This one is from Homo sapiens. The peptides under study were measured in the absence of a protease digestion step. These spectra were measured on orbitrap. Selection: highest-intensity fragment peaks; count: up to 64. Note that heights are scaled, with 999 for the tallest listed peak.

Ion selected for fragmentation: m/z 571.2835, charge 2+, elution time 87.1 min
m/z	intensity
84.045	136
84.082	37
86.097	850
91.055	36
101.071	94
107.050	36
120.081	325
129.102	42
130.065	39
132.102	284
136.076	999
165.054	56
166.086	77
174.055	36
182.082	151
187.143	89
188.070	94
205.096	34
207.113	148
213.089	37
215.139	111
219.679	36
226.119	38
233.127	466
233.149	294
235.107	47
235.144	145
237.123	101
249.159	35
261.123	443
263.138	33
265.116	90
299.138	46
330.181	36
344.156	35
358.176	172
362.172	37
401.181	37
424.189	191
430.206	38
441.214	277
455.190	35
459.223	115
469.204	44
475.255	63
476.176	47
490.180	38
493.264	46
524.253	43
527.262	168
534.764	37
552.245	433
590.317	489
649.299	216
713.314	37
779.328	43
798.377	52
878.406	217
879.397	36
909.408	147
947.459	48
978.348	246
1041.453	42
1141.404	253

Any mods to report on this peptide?
No.

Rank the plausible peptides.
- PYYQPPYTL: 0.99

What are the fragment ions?
136.076: immonium Y
86.097: immonium L/I
590.317: y5
233.127: a2
261.123: b2
552.245: b4
233.149: y2
132.102: y1
649.299: b5
424.189: b3
358.176: internal-PPY
909.408: b7
84.045: immonium Q-NH3
459.223: internal-PPYT
215.139: y2-H2O
237.123: internal-YT-CO
101.071: immonium Q
265.116: internal-YT
475.255: y4-H2O
493.264: y4
524.253: a4
226.119: internal-QP
362.172: internal-PYT
455.190: internal-YYQ

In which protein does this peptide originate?
Mitochondrial import inner membrane translocase subunit TIM50 (TIMM50, Q3ZCQ8), residues 142 to 150.